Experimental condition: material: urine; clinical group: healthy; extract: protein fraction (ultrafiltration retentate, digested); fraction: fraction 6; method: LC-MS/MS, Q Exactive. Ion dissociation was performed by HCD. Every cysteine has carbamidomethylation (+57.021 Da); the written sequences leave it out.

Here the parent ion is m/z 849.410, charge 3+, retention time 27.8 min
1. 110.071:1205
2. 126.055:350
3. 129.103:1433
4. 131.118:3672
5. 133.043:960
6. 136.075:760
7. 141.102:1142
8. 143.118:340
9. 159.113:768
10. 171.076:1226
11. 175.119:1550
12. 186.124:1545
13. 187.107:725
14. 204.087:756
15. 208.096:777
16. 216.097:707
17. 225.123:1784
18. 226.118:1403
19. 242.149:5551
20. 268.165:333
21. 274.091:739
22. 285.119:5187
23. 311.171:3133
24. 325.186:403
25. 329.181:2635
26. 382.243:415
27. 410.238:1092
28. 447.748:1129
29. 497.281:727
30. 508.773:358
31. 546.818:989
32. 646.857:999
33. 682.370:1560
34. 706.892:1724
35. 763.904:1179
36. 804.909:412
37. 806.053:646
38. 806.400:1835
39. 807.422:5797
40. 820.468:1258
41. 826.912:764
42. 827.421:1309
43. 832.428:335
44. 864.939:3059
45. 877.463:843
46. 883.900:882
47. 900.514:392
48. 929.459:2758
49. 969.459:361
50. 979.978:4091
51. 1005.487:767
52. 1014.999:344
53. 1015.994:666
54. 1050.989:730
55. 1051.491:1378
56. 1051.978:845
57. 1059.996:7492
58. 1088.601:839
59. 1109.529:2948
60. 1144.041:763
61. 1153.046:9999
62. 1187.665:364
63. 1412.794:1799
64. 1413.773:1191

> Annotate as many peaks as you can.
133.043 -> imm(C(cam)); 136.075 -> imm(Y); 159.113 -> internal SV-28; 175.119 -> y1; 187.107 -> internal SV; 216.097 -> internal QS; 225.123 -> b2-17; 242.149 -> b2; 311.171 -> b3-18; 329.181 -> b3; 410.238 -> b4-18; 447.748 -> y9^2+; 497.281 -> y10^2+; 546.818 -> y11^2+; 646.857 -> y13^2+; 682.370 -> y14^2+; 763.904 -> y15^2+; 807.422 -> y16^2+; 864.939 -> y17^2+; 877.463 -> y9-17; 929.459 -> y18^2+; 979.978 -> y19^2+; 1050.989 -> y20-18^2+; 1051.491 -> y20-17^2+; 1059.996 -> y20^2+; 1109.529 -> y21^2+; 1144.041 -> y22-18^2+; 1153.046 -> y22^2+

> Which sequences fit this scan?
LQSVCTEDSYAAEVVGPPRPASGR
P(correct): 90%

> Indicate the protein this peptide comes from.
Protein ELFN1 (ELFN1, P0C7U0), residues 246 to 269.